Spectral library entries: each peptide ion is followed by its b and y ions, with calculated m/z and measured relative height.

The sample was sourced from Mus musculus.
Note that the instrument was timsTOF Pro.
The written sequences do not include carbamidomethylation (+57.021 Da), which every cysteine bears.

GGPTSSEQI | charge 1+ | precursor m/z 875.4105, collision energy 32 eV
313.151	36	b4+
389.203	52	y3+
400.183	42	b5+
476.235	49	y4+
487.215	36	b6+
563.267	71	y5+
616.257	87	b7+
664.315	31	y6+
744.316	100	b8+
761.368	51	y7+
818.389	6	y8+

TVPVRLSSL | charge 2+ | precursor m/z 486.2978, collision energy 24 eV
306.166	21	y3+
553.346	15	b5+
575.351	14	y5+
666.430	6	b6+
674.420	15	y6+
753.462	10	b7+
771.472	100	y7+

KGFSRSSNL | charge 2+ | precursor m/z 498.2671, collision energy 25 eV
333.192	28	b3+
420.209	20	y4+
420.224	10	b4+
576.310	14	y5+
576.325	19	b5+
663.342	41	y6+
663.357	23	b6+
750.389	12	b7+
810.410	34	y7+
864.432	15	b8+
867.432	100	y8+

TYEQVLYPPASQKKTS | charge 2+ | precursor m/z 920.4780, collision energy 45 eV
335.193	100	y3+
463.287	28	y4+
522.219	25	b4+
621.288	73	b5+
734.372	48	b6+
897.435	43	b7+
943.521	44	y9+
994.488	24	b8+

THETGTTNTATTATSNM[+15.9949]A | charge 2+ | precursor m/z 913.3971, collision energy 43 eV
351.133	21	y3+
368.156	100	b3+
438.165	46	y4+
469.204	46	b4+
526.226	49	b5+
539.213	91	y5+
610.250	80	y6+
627.273	69	b6+
711.298	87	y7+
728.321	26	b7+
812.345	53	y8+
842.364	37	b8+
883.383	45	y9+
943.412	23	b9+
1014.449	28	b10+
1098.473	42	y11+

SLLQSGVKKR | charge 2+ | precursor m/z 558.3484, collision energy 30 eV
303.214	8	y2+
314.207	100	b3+
431.309	44	y3+
530.377	31	y4+
587.399	50	y5+
674.431	53	y6+
802.489	27	y7+
915.573	20	y8+

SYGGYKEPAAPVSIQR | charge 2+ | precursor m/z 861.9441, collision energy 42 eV
528.209	58	b5+
656.304	39	b6+
699.415	45	y6+
770.452	8	y7+
785.346	79	b7+
841.489	100	y8+
938.542	19	y9+
953.436	58	b9+
1024.473	34	b10+
1067.584	11	y10+

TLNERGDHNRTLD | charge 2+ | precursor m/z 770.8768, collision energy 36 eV
614.326	19	b5+
618.321	46	y5+
755.379	52	y6+
786.374	100	b7+
923.433	60	b8+
927.428	47	y8+

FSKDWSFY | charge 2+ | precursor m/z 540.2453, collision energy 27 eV
329.150	73	y2+
416.182	84	y3+
478.230	52	b4+
664.309	39	b5+
717.288	71	y5+
751.341	100	b6+
845.383	11	y6+
898.409	74	b7+
932.415	54	y7+

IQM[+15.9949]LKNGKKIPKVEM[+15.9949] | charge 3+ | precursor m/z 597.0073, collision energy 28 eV
389.185	31	b3+
394.164	47	y3+
430.749	57	y7++
465.266	48	b8++
502.269	42	b4+
529.313	6	b9++
580.329	40	y10++
585.855	81	b10++
619.312	100	y5+
644.376	58	y11++
698.429	48	b12++
700.918	63	y12++
732.396	38	y6+
747.963	45	b13++
774.436	40	y13++
838.465	30	y14++
860.491	38	y7+
929.524	26	b8+